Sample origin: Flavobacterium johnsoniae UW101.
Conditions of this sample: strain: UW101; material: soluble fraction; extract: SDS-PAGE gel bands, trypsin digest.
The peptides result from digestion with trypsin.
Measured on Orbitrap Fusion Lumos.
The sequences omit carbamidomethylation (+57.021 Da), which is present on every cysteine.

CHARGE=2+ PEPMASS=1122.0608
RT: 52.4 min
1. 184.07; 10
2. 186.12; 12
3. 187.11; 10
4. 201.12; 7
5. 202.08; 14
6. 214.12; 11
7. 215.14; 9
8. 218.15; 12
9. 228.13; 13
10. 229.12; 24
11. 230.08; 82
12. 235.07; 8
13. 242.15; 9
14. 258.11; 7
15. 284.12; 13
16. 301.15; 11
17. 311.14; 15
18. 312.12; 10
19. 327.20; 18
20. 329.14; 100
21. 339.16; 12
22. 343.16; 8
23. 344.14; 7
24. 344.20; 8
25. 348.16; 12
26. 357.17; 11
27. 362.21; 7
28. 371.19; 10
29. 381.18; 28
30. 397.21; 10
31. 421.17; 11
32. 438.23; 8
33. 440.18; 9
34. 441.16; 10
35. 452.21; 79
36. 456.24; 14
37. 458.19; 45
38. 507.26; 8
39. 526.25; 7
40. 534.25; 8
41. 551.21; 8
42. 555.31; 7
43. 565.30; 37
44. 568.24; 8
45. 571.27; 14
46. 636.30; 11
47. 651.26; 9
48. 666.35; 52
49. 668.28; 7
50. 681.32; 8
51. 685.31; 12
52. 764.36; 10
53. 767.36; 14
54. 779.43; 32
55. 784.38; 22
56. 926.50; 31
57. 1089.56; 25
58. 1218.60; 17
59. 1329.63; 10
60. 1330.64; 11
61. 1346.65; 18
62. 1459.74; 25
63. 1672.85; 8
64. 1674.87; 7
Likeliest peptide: NDVELNVLQEYFLTIAM[Dioxidation]AK
Confidence: fairly confident, 90%
Modifications: dioxidation on M17; Backbone bonds with an ion: 16 of 18; Protein: 3-hydroxyacyl-CoA dehydrogenase, NAD-binding (Fjoh_4753, A5FAL7); Protein positions: 637-655; Measured neutral mass: 2242.107 Da; Residues whose order the peaks leave open: N1-D2, A18-K19
Peak labels: {"329.14": "b3", "230.08": "b2", "452.21": "y4", "666.35": "y6", "458.19": "b4", "565.30": "y5", "779.43": "y7", "926.50": "y8", "381.18": "y3", "1459.74": "y12", "1089.56": "y9", "229.12": "int(VE)", "784.38": "b7", "1346.65": "y11", "327.20": "int(LNV)", "1218.60": "y10", "311.14": "b3-H2O", "202.08": "a2", "456.24": "int(VELN)", "571.27": "b5", "767.36": "b7-NH3", "228.13": "int(LN)", "339.16": "int(ELN-H2O)", "186.12": "int(NV-CO)", "348.16": "int(IAM[Dioxidation])", "685.31": "b6", "218.15": "y2", "1330.64": "y11-NH3 iso1", "214.12": "int(NV)", "357.17": "int(ELN)", "301.15": "a3", "421.17": "int(QEY)", "1329.63": "y11-NH3", "371.19": "int(LQE)", "441.16": "b4-NH3", "312.12": "b3-NH3", "215.14": "int(LT)", "440.18": "b4-H2O", "242.15": "int(LQ)", "1672.85": "y14", "344.20": "int(FLT-H2O)", "235.07": "int(AM[Dioxidation])", "534.25": "int(LQEY)", "568.24": "int(QEYF)", "362.21": "int(FLT)", "668.28": "b6-NH3", "258.11": "int(QE)", "201.12": "y2-NH3", "344.14": "int(DVE)"}